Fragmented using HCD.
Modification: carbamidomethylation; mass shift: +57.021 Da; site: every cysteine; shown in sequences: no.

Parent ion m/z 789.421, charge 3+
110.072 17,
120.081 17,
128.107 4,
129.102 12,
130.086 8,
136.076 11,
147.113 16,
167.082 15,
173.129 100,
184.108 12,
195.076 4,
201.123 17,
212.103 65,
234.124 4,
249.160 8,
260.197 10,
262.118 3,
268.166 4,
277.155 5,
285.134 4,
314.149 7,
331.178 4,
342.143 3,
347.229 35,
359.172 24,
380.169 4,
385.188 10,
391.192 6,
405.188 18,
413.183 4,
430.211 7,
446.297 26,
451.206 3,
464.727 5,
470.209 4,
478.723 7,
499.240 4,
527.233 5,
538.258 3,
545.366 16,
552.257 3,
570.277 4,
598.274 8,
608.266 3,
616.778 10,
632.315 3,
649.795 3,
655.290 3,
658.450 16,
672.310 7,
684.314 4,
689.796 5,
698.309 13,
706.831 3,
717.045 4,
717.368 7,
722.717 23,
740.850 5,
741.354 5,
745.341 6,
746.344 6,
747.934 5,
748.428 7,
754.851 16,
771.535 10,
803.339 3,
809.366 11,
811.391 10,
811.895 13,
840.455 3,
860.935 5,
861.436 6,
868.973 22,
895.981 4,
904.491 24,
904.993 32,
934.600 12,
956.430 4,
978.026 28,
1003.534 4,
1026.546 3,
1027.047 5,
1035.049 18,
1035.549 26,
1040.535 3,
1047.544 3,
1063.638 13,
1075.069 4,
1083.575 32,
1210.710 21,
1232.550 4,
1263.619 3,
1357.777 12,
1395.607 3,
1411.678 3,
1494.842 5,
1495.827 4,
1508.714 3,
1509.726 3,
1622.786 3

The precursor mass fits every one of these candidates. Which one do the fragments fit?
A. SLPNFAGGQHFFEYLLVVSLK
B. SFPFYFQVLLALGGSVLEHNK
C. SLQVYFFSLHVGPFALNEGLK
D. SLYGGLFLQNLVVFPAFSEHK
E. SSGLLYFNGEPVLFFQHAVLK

A. The counts of b and y ions that match are 19 for A, 1 for B, 4 for C, 3 for D and 2 for E.

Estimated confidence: 0.99
Assigned peaks: 173.129 [a(2)], 212.103 [PN internal], 347.229 [y(3)], 1083.575 [y(19)(2+)], 904.993 [y(16)(2+)+i], 978.026 [y(17)(2+)], 1035.549 [y(18)(2+)+i], 446.297 [y(4)], 359.172 [PNF internal], 904.491 [y(16)(2+)], 722.717 [y(19)(3+)], 868.973 [y(15)(2+)], 1210.710 [y(10)], 1035.049 [y(18)(2+)], 110.072 [imm(H)], 120.081 [imm(F)], 201.123 [b(2)], 658.450 [y(6)], 545.366 [y(5)], 147.113 [y(1)], 1063.638 [y(9)], 184.108 [PN-CO internal], 129.102 [y(1)-H2O], 934.600 [y(8)], 1357.777 [y(11)], 136.076 [imm(Y)], 260.197 [y(2)], 771.535 [y(7)], 130.086 [y(1)-NH3], 249.160 [YL-CO internal], 430.211 [PNFA internal], 277.155 [YL internal], 1494.842 [y(12)], 1075.069 [y(19)-NH3(2+)], 234.124 [NF-CO internal], 380.169 [GGQH internal], 285.134 [HF internal], 895.981 [y(16)-NH3(2+)], 262.118 [NF internal], 840.455 [y(14)(2+)]